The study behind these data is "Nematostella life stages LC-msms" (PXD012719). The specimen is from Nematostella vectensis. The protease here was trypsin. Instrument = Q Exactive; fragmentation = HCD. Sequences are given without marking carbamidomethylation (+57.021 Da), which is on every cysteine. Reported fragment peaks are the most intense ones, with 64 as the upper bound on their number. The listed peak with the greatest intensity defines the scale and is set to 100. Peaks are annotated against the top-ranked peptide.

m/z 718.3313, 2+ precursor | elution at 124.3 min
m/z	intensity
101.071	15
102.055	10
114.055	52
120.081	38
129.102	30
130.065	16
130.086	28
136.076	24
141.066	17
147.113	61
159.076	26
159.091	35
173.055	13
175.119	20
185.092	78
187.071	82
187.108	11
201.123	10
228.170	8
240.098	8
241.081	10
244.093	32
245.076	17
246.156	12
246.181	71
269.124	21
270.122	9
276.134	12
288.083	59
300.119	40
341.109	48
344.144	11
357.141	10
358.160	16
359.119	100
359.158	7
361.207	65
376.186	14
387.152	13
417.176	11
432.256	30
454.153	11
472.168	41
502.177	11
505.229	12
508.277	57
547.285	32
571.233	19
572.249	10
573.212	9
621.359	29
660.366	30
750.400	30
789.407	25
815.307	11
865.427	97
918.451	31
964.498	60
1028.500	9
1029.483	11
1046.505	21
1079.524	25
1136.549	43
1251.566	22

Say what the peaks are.
147.113 y1; 246.181 y2; 361.207 y3; 508.277 y4; 621.359 y5; 750.400 y6; 865.427 y7; 964.498 y8; 1079.524 y9; 1136.549 y10; 1251.566 y11; 114.055 b1; 185.092 b2; 300.119 b3; 357.141 b4; 472.168 b5; 571.233 b6; 815.307 b8; 129.102 y1-18; 130.086 y1-17; 228.170 y2-18; 454.153 b5-18; 159.076 int(AD-28); 173.055 int(DG); 187.071 int(AD); 244.093 int(ADG); 245.076 int(DE); 288.083 int(DGD); 344.144 int(VDE); 358.160 int(DEL); 359.119 int(ADGD); 376.186 int(LFD); 387.152 int(DGDV); 505.229 int(DELF); 102.055 imm(E); 120.081 imm(F)

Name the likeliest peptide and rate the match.
[Acetyl]-AADGDVDELFDVK, probability 0.99

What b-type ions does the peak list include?
b1, b2, b3, b4, b5, b6 and b8.

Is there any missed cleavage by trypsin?
None.

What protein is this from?
Coatomer subunit epsilon (NEMVEDRAFT_v1g227384, A7SPR7), residues 2 to 14.

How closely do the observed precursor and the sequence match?
The calculated value is m/z 718.3330, and the resulting error is -2.4 ppm.